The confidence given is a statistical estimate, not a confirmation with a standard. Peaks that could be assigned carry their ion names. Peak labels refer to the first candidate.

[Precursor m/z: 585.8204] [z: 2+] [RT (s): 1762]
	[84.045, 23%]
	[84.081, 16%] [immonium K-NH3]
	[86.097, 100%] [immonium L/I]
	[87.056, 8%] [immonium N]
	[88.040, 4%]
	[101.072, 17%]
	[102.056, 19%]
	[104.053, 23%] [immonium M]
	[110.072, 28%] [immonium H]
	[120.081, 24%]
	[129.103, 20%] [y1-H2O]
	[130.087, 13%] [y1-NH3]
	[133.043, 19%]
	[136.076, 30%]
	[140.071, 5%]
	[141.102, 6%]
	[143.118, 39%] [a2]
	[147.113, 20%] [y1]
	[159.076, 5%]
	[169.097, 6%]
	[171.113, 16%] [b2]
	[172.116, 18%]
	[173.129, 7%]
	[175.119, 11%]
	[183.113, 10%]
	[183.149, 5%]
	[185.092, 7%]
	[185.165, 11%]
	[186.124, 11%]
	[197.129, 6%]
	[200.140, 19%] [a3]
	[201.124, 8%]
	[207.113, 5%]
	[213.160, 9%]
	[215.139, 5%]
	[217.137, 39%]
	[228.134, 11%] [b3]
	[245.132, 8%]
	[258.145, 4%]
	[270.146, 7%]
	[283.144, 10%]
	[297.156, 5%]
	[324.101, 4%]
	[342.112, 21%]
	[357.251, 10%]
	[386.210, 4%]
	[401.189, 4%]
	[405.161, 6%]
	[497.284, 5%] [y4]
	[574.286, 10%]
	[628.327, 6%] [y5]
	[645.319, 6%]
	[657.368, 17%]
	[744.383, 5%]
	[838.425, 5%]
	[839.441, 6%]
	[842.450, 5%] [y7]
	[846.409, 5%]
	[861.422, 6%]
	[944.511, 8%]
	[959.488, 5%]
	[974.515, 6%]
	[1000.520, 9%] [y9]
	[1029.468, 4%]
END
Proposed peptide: GIGTTLMNHVK (prob. 0.99)
Modified residues: none; Monoisotopic mass: 1169.6227 Da; Intensity explained: 41%; Backbone bonds with an ion: 6 of 10; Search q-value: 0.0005; Precursor neutral mass: 1169.626 Da

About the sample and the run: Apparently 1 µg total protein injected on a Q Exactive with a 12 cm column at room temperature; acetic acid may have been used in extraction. The proteins were cleaved with trypsin. Fragmentation | HCD.